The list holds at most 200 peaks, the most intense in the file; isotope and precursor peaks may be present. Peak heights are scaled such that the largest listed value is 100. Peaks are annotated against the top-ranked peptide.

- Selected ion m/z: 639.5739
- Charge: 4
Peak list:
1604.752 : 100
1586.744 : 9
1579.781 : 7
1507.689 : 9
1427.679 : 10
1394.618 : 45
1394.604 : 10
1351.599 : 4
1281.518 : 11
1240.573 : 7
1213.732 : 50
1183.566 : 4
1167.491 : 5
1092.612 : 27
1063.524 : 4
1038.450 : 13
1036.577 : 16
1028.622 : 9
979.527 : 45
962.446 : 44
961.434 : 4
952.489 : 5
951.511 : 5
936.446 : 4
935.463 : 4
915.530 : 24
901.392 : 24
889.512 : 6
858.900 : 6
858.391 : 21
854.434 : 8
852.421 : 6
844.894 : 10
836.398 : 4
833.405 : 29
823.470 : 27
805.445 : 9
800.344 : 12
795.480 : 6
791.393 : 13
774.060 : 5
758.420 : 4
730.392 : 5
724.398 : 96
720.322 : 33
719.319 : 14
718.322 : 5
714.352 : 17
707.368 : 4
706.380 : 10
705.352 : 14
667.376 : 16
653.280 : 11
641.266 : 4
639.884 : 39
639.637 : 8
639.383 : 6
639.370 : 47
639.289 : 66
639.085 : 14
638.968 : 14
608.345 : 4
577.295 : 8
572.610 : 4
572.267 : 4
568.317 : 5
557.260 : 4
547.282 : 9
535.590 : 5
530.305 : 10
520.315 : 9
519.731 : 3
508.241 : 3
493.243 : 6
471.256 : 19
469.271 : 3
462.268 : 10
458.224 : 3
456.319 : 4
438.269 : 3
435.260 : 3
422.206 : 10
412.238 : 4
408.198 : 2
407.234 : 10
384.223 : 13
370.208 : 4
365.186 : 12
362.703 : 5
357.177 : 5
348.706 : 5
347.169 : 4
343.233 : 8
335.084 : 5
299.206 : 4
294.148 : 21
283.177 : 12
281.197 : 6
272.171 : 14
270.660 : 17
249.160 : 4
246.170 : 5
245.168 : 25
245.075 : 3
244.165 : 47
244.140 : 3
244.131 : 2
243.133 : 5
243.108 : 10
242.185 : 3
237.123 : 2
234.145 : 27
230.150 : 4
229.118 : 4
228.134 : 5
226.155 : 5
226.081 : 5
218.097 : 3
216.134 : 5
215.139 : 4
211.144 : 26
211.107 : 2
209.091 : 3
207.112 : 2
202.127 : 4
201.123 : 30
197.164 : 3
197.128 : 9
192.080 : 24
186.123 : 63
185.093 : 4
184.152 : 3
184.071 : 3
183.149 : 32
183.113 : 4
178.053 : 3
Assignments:
y2: 234.145
y3: 365.186
y4: 422.206
y5: 493.243
y6: 653.280
y7: 800.344
y8: 901.392
y9: 1038.450
y9^2+: 519.731
y10: 1167.491
y11^2+: 641.266
y12: 1394.618
y13: 1507.689
y14: 1604.752
y14^3+: 535.590
b3: 384.223
b4: 471.256
b6: 667.376
b7: 724.398
b7^2+: 362.703
b8: 823.470
b8^2+: 412.238
y2-H2O: 216.134
y14-H2O: 1586.744
y15-NH3^2+: 858.391
y17-NH3^2+: 936.446
b7-NH3: 707.368
a2: 228.134
a6: 639.383
int(LNE): 357.177
int(VQPI): 438.269
y15-NH3^2+ 13C: 858.900
Proposed peptide: (cam)-TPKSPVGVQPILNEHTFC(cam)AGMSK
ID confidence: more likely than not, 65%
Other candidates: TPK(cam)SPVGVQPILNEHTFC(cam)AGMSK [less likely, 10%]
The peaks do not settle the modification site.
Neutral mass: 2554.266 Da

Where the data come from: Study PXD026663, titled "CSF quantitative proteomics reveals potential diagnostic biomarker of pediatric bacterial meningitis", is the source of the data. The specimen is from Homo sapiens. CSF 50 ul, RapigestSF denaturation, DTT reduction, IAM alkylation, overnight trypsin digestion, desalting; nanoLC (EASY-nLC 1000) Q Exactive Plus, 120 min gradient, DDA HCD. Sample details: material: cerebrospinal fluid. Proteins were subjected to digestion with trypsin. Peaks come from MaxQuant's processed lists, in which most multiply charged fragments are given as 1+.